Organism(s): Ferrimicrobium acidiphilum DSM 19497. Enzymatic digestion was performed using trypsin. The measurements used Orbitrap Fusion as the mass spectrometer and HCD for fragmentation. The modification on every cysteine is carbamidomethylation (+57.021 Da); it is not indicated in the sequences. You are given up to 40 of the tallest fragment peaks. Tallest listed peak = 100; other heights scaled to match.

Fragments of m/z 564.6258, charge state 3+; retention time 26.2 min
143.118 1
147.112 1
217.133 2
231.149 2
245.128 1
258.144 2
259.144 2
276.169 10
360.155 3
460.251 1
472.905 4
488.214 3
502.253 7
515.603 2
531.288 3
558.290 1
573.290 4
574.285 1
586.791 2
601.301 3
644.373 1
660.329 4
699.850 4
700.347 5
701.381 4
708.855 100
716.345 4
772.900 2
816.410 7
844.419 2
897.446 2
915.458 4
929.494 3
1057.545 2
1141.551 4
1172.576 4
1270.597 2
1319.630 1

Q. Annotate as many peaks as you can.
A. y1 +K 147.11 | y4 +PEE 502.25 | y5 +A 573.29 | y6 +K 701.38 | y7 +D 816.41 | y8 +I 929.49 | y9 +Q 1057.55 | y10 +D 1172.58 | y10²⁺ 586.79 | y11 +F 1319.63 | y11²⁺ 660.33 | y12³⁺ +P 472.91 | y13²⁺ +K 772.90 | y13³⁺ 515.60 | b2 +FK 276.17 | b12²⁺ 708.86 | y2-H2O 258.14 | b2-NH3 259.14 | b12-H2O²⁺ 699.85 | b12-NH3²⁺ 700.35 | int PF-CO 217.13 | int PF 245.13 | int PFD 360.16 | int PFDQ 488.21

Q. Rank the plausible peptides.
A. FKPFDQIDKAPEEK [high]